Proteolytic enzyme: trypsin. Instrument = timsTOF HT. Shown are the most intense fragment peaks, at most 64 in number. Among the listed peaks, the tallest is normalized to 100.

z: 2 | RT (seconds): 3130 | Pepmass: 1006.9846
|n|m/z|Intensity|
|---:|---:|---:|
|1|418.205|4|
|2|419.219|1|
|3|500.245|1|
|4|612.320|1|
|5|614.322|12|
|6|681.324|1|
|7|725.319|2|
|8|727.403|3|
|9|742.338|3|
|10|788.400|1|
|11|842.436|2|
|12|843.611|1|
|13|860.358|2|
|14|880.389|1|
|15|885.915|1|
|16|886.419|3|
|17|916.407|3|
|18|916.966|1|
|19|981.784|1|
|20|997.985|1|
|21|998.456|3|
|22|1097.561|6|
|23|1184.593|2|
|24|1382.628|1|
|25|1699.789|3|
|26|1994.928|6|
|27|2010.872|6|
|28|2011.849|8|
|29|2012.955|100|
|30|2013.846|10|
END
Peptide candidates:
* ELAGEGNASSPASDIPVGGRE	0.99
Modified residues: none
Molecular formula: C82H133N25O34
Calculated monoisotopic mass: 2011.9447 Da
Mass error: +5.0 ppm
Bonds covered: 9 of 20
Order not fixed by the main ion series: E1-L2, G4-A8, P11-S13, P16-V17, G18-E21
Matched peaks: 418.205: y4 | 614.322: y6 +PV | 727.403: y7 +I | 842.436: y8 +D | 1097.561: y11 +PAS | 1184.593: y12 +S | 1699.789: y18 | 885.915: y19 2+ +A | 742.338: b8 | 916.407: b10 +SS | 725.319: b8-NH3 | 997.985: precursor-H2O 2+ | 2012.955: precursor